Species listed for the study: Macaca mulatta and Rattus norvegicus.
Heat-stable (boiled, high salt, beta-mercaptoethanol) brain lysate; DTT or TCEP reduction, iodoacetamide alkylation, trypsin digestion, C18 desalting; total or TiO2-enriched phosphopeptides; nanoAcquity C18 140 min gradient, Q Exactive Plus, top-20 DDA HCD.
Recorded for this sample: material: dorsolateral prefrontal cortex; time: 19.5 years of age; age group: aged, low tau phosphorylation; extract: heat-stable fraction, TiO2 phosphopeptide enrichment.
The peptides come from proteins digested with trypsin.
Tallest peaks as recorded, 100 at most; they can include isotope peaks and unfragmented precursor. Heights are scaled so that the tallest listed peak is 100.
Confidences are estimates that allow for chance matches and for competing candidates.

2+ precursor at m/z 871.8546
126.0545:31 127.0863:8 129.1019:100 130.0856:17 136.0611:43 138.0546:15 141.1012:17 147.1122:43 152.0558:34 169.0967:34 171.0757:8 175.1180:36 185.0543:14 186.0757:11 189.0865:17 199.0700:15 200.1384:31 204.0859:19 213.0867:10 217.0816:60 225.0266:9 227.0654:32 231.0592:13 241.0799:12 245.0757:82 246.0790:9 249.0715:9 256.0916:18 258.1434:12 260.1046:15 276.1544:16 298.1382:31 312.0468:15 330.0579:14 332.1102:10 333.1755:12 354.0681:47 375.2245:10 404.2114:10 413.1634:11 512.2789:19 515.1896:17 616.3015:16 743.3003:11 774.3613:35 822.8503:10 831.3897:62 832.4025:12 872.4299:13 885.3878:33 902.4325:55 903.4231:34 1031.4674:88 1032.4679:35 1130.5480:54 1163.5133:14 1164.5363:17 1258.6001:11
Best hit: S(ph)GEMQVEAGGTSPAGER
Conf.: 99%
Modifications: phosphorylation on S1; Theoretical neutral mass: 1741.6978 Da; Mass error: -1.8 ppm; Bonds covered: 10 of 16; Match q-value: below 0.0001; Protein match: VPS10 domain-containing receptor SorCS3 (SORCS3, F6QFA6)
Ion assignments: 175.12 = y1; 616.30 = y6; 774.36 = y8; 831.39 = y9; 902.43 = y10; 1031.47 = y11; 1130.55 = y12; 1258.60 = y13; 225.03 = b2; 354.07 = b3; 885.39 = y10-NH3; 256.09 = b3-H3PO4; 515.19 = b5-H3PO4; 743.30 = b7-H3PO4; 822.85 = parent-H3PO4^2; 1032.47 = y11 isotope